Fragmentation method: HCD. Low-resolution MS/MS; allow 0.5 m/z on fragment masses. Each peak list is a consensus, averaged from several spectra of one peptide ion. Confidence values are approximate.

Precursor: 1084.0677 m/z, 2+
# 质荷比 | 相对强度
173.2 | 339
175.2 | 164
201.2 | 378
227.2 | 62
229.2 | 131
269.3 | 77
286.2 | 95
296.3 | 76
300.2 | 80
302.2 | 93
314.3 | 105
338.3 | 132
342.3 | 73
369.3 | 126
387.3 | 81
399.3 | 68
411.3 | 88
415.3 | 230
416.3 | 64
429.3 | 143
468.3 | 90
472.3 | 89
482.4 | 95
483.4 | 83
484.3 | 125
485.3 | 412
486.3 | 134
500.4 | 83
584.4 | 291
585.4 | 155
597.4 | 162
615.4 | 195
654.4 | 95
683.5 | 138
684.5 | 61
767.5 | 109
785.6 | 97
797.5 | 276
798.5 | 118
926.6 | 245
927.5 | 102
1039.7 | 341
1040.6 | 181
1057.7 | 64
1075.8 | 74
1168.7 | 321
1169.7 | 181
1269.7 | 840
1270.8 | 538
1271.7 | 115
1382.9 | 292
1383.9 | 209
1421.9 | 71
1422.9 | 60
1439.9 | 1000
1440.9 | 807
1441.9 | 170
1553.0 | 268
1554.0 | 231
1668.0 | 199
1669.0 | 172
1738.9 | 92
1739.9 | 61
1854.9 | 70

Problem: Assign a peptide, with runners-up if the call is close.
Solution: SLLDADLGLTELENVVFYR (prob. 99%)

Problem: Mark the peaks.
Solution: 173.2 is a2, 175.2 is y1, 201.2 is b2, 286.2 is a3, 296.3 is b3-H2O, 314.3 is b3, 338.3 is y2, 411.3 is b4-H2O, 429.3 is b4, 468.3 is y3-NH3, 472.3 is a5, 482.4 is b5-H2O, 485.3 is y3, 486.3 is y3 M+1, 500.4 is b5, 584.4 is y4, 597.4 is b6-H2O, 615.4 is b6, 683.5 is y5, 684.5 is y5 M+1, 767.5 is b8-H2O, 785.6 is b8, 797.5 is y6, 798.5 is y6 M+1, 926.6 is y7, 927.5 is y7 M+1, 1039.7 is y8, 1040.6 is y8 M+1, 1168.7 is y9, 1169.7 is y9 M+1, 1269.7 is y10, 1270.8 is y10 M+1, 1382.9 is y11, 1383.9 is y11 M+1, 1421.9 is y12-H2O, 1439.9 is y12, 1440.9 is y12 M+1, 1553.0 is y13, 1554.0 is y13 M+1, 1668.0 is y14, 1669.0 is y14 M+1, 1738.9 is y15, 1739.9 is y15 M+1

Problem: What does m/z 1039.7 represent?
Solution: At m/z 1039.7 the ion is y8, which denotes the last 8 residues (LENVVFYR), charge 1+.

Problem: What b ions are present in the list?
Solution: b2, b3, b4, b5, b6 and b8.

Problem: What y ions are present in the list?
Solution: y1, y2, y3, y4, y5, y6, y7, y8, y9, y10, y11, y12, y13, y14 and y15.